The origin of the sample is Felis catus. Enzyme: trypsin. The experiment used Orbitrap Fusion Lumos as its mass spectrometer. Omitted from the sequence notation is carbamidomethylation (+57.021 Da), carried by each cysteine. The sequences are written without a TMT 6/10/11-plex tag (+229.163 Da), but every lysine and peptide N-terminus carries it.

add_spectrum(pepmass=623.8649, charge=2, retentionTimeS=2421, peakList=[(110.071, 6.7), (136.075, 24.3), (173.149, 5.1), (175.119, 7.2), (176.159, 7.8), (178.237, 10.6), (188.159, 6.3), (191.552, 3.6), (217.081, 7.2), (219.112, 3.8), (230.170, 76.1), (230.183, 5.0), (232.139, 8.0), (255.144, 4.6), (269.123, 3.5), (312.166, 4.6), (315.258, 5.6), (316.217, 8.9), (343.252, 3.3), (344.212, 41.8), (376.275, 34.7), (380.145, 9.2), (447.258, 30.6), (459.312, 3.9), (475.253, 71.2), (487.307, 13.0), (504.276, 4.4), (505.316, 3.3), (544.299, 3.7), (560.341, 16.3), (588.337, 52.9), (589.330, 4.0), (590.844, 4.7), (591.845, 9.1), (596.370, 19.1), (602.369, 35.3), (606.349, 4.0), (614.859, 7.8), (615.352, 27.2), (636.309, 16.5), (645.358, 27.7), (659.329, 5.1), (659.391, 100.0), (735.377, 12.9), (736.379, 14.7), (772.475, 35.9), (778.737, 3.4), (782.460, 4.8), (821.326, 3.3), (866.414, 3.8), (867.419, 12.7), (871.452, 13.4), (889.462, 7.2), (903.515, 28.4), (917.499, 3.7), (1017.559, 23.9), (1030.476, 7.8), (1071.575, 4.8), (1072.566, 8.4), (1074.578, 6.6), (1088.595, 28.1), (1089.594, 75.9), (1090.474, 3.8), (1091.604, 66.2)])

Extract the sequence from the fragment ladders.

Precursor at m/z 623.8649 and 2+, hence neutral mass 1245.715 Da.

y series from the C-terminal end, starting value H2O + H+ (19.018):
y1 376.275: +357.257 = K(+229.16)
y2 505.316: +129.041 = E
y3 602.369: +97.053 = P
y4 659.391: +57.022 = G
y5 772.475: +113.084 = L/I
y6 903.515: +131.040 = M
Delta (MH+ - last y): 343.21 = N with the terminal +229.16

b ladder as read from the N-terminus, with a proton (1.007) as the base:
b1 344.212: +343.205 = N with the terminal +229.16
b2 475.253: +131.041 = M
b3 588.337: +113.084 = L/I
b4 645.358: +57.021 = G
b6 871.452: +226.094 = a gap that could be E + P
MH+ minus water minus the last b ion: 357.26 = K(+229.16)

The matched sequence, NMIGPEK, has a theoretical mass of 1245.716 Da. Note that the steps do not separate L from I.

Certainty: high
Peak labels: 230.17 -> cleaved tag, 316.22 -> a1, 344.21 -> b1, 376.28 -> y1, 447.26 -> a2, 475.25 -> b2, 487.31 -> y2-H2O, 505.32 -> y2, 560.34 -> a3, 588.34 -> b3, 602.37 -> y3, 614.86 -> precursor-H2O++, 615.35 -> precursor-NH3++, 645.36 -> b4, 659.39 -> y4, 772.48 -> y5, 871.45 -> b6, 903.52 -> y6